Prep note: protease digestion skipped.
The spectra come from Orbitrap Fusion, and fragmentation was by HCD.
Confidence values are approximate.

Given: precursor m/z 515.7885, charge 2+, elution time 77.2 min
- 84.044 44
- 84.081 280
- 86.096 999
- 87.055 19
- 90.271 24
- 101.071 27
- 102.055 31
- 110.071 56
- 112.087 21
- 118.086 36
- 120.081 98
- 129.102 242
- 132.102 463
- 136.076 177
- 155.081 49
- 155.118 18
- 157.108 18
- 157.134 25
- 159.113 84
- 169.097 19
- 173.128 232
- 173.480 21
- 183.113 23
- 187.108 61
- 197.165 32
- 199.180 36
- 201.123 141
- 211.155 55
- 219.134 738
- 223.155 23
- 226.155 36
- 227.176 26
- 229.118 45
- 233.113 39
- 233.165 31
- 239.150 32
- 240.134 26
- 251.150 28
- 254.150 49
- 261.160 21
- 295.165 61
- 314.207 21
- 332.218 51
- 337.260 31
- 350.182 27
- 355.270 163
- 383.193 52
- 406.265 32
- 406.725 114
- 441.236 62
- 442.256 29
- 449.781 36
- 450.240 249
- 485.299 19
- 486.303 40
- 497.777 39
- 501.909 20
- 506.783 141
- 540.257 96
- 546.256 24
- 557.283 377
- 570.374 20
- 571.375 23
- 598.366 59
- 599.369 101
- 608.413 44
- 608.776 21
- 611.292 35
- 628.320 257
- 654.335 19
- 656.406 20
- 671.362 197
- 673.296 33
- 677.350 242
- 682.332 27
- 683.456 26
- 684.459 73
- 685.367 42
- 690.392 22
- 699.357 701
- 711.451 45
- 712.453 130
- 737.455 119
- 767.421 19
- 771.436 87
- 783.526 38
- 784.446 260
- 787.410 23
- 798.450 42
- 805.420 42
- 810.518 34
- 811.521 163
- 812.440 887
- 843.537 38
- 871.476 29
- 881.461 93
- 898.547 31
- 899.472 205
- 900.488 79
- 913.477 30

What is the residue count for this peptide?
It has 9 residues.

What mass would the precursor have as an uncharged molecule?
Multiplying (m/z − 1.00728) by 2 gives a neutral mass of 1029.562 Da.

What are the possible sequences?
{"RVWDAALSL": "confident, 99%"}

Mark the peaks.
Imm-L/I: 86.096
Imm-R-NH3: 112.087
y1: 132.102
y2-H2O: 201.123
y2: 219.134
b2-NH3: 239.150
y3-H2O: 314.207
y3: 332.218
b6^2: 350.182
b7^2: 406.725
b8-H2O^2: 441.236
b3: 442.256
b8^2: 450.240
precursor-H2O^2: 506.783
b4-NH3: 540.257
b4: 557.283
b5-NH3: 611.292
b5: 628.320
a6: 671.362
b6-NH3: 682.332
b6: 699.357
a7: 784.446
b7: 812.440
a8: 871.476
b8-H2O: 881.461
b8: 899.472
Likely also present: KLIPGVEYL, charge 2, m/z 516.31; its peaks: y2 295.165, b3 355.270, b6 608.413, y6 677.350, b7 737.455